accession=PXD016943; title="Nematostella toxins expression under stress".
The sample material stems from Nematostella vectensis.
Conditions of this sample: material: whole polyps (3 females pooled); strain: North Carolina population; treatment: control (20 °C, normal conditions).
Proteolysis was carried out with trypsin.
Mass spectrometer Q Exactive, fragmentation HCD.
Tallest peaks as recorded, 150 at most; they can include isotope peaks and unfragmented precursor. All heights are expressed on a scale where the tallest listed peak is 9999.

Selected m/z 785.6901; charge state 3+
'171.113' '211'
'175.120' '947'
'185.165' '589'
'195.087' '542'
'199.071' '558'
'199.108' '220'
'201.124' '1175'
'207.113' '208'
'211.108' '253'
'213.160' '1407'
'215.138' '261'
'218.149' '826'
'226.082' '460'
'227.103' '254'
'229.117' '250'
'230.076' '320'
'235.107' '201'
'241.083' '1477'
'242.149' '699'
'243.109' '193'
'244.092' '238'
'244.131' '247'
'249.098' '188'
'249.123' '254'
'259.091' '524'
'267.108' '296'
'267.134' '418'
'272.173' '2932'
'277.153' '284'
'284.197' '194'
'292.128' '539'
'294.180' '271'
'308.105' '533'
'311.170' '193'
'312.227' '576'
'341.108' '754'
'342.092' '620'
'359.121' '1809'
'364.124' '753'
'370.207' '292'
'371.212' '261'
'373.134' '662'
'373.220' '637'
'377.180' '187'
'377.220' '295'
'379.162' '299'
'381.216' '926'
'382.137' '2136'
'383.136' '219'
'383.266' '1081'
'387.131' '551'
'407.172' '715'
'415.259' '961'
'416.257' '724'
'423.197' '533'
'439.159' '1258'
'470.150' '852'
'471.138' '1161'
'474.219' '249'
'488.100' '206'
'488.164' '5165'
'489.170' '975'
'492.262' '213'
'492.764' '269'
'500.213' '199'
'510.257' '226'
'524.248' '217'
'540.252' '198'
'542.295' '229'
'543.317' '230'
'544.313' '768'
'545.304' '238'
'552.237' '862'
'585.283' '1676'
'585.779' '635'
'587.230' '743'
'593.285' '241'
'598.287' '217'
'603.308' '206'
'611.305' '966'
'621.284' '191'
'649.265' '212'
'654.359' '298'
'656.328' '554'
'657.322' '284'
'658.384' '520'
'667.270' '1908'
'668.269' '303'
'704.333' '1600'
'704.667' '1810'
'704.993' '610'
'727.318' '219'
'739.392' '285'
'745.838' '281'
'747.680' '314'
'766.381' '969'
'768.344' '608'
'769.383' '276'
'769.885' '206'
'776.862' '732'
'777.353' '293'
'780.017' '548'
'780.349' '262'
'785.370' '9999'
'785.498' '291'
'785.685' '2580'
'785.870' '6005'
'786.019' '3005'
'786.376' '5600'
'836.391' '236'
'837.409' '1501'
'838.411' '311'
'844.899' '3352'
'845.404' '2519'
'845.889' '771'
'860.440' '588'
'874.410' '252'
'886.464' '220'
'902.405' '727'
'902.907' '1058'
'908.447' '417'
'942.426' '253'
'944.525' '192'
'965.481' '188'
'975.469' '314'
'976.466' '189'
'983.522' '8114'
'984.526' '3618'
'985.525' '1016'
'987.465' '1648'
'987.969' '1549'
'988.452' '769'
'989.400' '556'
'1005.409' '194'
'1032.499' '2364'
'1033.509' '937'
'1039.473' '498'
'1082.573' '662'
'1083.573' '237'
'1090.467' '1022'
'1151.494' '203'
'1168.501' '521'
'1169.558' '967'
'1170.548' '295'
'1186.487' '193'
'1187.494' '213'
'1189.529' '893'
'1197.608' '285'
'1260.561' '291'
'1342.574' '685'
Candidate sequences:
1) DEHGIDPTGTYHGDSDLQLER, probability 99%
PTMs: none | Theoretical neutral mass: 2354.0411 Da | Error: +3.1 ppm | Observed mass: 2354.048 Da | Cleavage: one end was not made by the enzyme
Ion assignments:
y1 175.120
b3-H2O 364.124
b3 382.137
b3 isotope 383.136
internal HGID 423.197
b4 439.159
a5 524.248
y4 545.304
b5 552.237
y10++ 585.283
b6-H2O 649.265
y5 658.384
b6 667.270
b6 isotope 668.269
y19+++ 704.333
y19+++ isotope 704.667
y13++ 745.838
precursor-NH3+++ 780.017
precursor-NH3+++ isotope 780.349
precursor+++ 785.685
precursor+++ isotope 786.019
y15-NH3++ 836.391
y15++ 844.899
y15++ isotope 845.404
y7 860.440
y16++ 902.405
y16++ isotope 902.907
y8 975.469
y8 isotope 976.466
y18++ 987.465
y18++ isotope 987.969
y9 1032.499
y9 isotope 1033.509
b11-H2O 1168.501
y10 1169.558
b11 1186.487
b11 isotope 1187.494